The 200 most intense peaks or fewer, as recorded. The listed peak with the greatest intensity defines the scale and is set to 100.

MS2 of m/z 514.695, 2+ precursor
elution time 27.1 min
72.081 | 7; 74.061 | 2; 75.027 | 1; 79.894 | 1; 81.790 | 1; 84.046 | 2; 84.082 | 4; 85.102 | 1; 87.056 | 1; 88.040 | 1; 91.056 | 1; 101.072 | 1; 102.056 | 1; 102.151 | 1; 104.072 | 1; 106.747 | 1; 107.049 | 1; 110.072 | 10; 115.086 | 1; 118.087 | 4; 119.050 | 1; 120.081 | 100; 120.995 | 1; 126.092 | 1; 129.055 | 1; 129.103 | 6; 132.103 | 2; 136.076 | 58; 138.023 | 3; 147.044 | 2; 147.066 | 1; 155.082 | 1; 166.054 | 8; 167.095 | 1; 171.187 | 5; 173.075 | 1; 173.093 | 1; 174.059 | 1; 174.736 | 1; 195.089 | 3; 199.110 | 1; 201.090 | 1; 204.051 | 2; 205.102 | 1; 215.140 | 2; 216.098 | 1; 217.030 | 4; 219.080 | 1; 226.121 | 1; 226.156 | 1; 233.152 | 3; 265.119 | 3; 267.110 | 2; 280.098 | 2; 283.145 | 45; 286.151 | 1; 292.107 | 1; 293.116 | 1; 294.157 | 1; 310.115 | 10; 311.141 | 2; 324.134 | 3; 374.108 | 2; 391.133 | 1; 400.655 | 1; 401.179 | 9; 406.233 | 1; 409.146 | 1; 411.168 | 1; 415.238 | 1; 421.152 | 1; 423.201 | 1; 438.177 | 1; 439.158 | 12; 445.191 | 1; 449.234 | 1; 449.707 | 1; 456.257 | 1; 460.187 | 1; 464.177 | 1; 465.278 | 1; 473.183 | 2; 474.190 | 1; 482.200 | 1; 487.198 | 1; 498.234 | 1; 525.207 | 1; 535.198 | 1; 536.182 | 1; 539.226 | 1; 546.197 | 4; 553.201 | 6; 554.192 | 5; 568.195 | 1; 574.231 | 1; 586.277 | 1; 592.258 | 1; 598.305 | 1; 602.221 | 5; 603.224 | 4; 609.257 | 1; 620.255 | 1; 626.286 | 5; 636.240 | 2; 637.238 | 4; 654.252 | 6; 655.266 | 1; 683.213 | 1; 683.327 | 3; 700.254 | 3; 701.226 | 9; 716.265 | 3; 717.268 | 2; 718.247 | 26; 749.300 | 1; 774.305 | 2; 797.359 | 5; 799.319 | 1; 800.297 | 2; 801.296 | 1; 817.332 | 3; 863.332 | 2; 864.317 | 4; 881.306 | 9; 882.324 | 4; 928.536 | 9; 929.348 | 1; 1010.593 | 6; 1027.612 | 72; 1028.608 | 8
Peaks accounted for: immonium F (120.081), immonium Y (136.076), a2+ (283.145), y6+ (718.247), DGHE internal (439.158), immonium H (110.072), DGH internal (310.115), y7+ (881.306), y6-NH3+ (701.226), y1+ (166.054), y6-CH4SO+ (654.252), y4+ (546.197), GH internal (195.089), GHE internal (324.134), b2+ (311.141), HE internal (267.110), immonium E-H2O (84.046), y2+ (280.098), b7+ (863.332), y5-CH4SO+ (539.226), y3-H2O+ (391.133), b5+ (620.255), y4-CH4SO+ (482.200), GHEN internal (438.177), y3+ (409.146), immonium D (88.040), b6+ (749.300), immonium E (102.056), immonium N (87.056), GH-CO internal (167.095), y2-CH4SO+ (216.098)
Possible peptides: {"FYDGHENM(ox)": 0.99}
Mods: oxidation on M8; Calculated monoisotopic mass: 1027.3705 Da; Matched intensity: 55%; Species: Homo sapiens; Order not fixed by the main ion series: D3-G4

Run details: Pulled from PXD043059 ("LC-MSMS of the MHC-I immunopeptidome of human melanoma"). The sample was prepared from Homo sapiens. The study maps the MHC class I immunopeptidome of human melanoma to identify tumor antigens for immunotherapy. HLA class I-bound peptides were immunopurified and sequenced by LC-MS/MS, and the peptides were identified against sample-specific databases built from RNA-sequencing. The deposited runs come from several melanoma samples (cell lines or tumor tissues), each injected once or twice, with no treatment groups. Recorded for this sample: extract: MHC class I immunoprecipitated peptides. The peptides went into the measurement without being digested by a protease. The experiment used orbitrap as its mass spectrometer.